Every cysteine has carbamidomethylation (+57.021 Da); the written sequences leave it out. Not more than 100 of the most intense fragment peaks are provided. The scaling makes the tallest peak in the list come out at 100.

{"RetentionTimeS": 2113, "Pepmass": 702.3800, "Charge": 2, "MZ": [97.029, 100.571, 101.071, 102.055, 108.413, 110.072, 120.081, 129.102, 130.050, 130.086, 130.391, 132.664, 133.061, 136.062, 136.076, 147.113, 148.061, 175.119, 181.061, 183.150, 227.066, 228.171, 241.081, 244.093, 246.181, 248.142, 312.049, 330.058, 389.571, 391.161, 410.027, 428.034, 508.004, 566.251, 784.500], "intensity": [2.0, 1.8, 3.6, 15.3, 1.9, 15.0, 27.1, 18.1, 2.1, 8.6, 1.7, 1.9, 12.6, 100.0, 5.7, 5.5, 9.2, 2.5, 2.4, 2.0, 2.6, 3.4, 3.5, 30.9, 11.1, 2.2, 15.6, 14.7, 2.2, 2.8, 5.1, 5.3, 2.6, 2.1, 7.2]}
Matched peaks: y1 at 147.113, y2 at 246.181, y7 at 784.500, b2 at 244.093, b3 at 391.161, y1-H2O at 129.102, y1-NH3 at 130.086, y2-H2O at 228.171, b2-NH3 at 227.066, imm Q at 101.071, imm F at 120.081
Peptide: DQFTQPVVKDVK (0.90)
Modifications: none
Theoretical neutral mass: 1402.7456 Da
Matched intensity: 35%
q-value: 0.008
Measured neutral mass: 1402.745 Da
Residues the ladder does not order: D1-Q2, T4-Q5, P6-D10

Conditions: Runs appear to be phosphoproteomic analyses (HAMMOC phosphopeptide enrichment) of Klebsiella pneumoniae and a magA-related sample. Enzyme: trypsin.